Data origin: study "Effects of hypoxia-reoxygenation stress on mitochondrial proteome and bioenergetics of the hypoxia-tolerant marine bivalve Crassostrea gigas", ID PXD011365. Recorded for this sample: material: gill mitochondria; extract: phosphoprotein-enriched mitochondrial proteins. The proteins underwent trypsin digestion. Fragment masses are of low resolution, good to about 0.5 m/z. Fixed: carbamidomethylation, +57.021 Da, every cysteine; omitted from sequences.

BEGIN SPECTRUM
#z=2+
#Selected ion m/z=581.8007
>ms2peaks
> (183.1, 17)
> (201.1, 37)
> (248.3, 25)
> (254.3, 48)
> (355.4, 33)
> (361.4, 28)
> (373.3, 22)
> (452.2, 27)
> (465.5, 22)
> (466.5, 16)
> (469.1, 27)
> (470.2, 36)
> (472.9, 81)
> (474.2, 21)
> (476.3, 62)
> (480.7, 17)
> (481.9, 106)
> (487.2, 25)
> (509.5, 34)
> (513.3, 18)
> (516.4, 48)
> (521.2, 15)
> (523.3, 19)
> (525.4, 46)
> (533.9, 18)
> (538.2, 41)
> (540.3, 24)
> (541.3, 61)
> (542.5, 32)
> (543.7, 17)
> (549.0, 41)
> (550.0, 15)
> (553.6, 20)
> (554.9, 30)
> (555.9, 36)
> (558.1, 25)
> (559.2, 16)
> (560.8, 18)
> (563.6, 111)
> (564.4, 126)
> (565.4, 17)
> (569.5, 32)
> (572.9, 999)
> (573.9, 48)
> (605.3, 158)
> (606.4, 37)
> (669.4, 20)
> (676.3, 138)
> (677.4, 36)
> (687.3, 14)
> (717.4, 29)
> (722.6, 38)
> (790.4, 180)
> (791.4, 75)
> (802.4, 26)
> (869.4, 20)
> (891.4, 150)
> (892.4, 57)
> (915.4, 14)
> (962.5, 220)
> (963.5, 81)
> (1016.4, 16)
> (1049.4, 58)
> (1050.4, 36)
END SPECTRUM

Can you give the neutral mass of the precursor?
1161.587 Da, i.e. (m/z − 1.00728) × 2.

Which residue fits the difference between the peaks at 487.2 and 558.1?
The distance between the peaks is 70.9, which fits the residue mass of alanine (A), 71.0.

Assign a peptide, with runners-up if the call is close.
LSATNAEDLTK 99%

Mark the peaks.
572.9  prec-18(2+)
962.5  y9
790.4  y7
605.3  y5
891.4  y8
676.3  y6
481.9  y9(2+)
472.9  y9-18(2+)
963.5  y9+i
791.4  y7+i
476.3  y4
541.3  b6-17
1049.4  y10
892.4  y8+i
254.3  b3-18
525.4  y10(2+)
201.1  b2
606.4  y5+i
470.2  b5-17
677.4  y6+i
1050.4  y10+i
469.1  b5-18
802.4  b8
558.1  b6
487.2  b5
540.3  b6-18
373.3  b4
669.4  b7-18
183.1  b2-18
687.3  b7

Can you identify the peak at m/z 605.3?
At m/z 605.3: y5, corresponding to the last 5 residues (EDLTK), charge 1+.

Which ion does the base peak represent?
m/z 572.9 is due to prec-18(2+), that is, the whole peptide after loss of water.